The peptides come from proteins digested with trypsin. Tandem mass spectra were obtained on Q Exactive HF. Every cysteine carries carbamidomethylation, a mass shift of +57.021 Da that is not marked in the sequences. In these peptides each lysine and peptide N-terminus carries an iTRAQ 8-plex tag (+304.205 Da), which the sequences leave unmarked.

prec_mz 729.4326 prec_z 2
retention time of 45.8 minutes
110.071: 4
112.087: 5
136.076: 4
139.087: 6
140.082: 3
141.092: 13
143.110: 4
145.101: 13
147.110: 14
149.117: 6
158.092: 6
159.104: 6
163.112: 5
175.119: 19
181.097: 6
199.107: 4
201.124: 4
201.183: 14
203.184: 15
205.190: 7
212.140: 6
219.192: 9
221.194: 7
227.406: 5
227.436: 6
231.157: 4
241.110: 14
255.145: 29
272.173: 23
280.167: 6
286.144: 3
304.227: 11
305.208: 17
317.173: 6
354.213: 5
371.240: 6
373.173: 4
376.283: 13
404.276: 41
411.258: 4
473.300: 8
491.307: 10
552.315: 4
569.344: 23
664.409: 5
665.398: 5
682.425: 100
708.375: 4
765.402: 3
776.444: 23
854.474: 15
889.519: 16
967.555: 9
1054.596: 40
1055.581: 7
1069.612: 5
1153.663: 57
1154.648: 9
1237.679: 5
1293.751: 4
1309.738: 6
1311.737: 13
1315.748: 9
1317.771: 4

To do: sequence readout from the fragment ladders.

Precursor m/z 729.4326, charge 2+, neutral mass 1456.851 Da.

Here is the y series, read from the C-terminus and starting from water plus a proton (19.018):
y1 175.119: +156.101 = R
y2 272.173: +97.054 = P
y3 371.240: +99.067 = V
y5 569.344: +198.104 = a mass that would fit P + T
y6 682.425: +113.081 = L/I
y8 854.474: +172.049 = a mass that would fit D + G
y9 967.555: +113.081 = L/I
y10 1054.596: +87.041 = S
Interval from the last y ion to the full peptide (MH+): 403.26 = V with the terminal +304.21

b fragments, read from the N-terminus, starting with one proton (1.007):
b1 404.276: +403.269 = V with the terminal +304.21
b2 491.307: +87.031 = S
b 776.444: +285.137 = a mass that would fit E + R, or V + W
b 889.519: +113.075 = L/I

Combined: VSL[172.049 Da]L[198.104 Da]VPR. These steps give only the mass of each gap. Mass does not tell L from I, so L stands for either.

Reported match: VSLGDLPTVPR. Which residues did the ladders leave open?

172.049 Da is GD, whose residues add up to 172.048.
198.104 Da is PT, whose residues add up to 198.100.
Calculated mass 1456.856 Da; observed 1456.851 Da.

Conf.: near certain, 99%
Fragment matches:
imm R-NH3 112.087
y1-NH3+ 158.092
y1+ 175.119
internal PT-H2O 181.097
internal PT 199.107
internal SL 201.124
y2-NH3+ 255.145
y2+ 272.173
y3-NH3+ 354.213
y3+ 371.240
internal SLGD 373.173
a1+ 376.283
b1+ 404.276
internal LPTV 411.258
b2-H2O+ 473.300
b2+ 491.307
y5-NH3+ 552.315
y5+ 569.344
y6-H2O+ 664.409
y6-NH3+ 665.398
y6+ 682.425
b5+ 776.444
y8+ 854.474
b6+ 889.519
y9+ 967.555
y10+ 1054.596
b8-H2O+ 1069.612